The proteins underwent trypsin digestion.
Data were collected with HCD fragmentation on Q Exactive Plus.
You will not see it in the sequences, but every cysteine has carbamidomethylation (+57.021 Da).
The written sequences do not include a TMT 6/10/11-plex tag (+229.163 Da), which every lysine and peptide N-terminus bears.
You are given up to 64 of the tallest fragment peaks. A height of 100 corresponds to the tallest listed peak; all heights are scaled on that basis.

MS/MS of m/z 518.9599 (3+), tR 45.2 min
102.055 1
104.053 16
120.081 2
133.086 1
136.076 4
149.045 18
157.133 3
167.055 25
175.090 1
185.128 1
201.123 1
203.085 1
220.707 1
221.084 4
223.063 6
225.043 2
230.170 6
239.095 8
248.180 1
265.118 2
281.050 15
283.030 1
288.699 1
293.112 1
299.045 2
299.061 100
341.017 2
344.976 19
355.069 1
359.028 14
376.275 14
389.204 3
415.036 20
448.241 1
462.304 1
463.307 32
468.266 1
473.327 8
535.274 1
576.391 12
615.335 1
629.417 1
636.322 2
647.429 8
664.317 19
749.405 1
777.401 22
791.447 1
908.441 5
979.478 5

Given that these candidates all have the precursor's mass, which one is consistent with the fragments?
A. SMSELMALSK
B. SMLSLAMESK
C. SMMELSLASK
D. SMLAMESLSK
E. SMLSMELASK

A - SMSELMALSK.

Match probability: 99%
Peak assignments: y1 376.275, y2 463.307, y3 576.391, y3^2 288.699, y4 647.429, b2 448.241, b3 535.274, b4 664.317, b5 777.401, b6 908.441, b7 979.478, y4-H2O 629.417, a4 636.322, a5 749.405, imm. E 102.055, imm. M 104.053, intact tag 230.170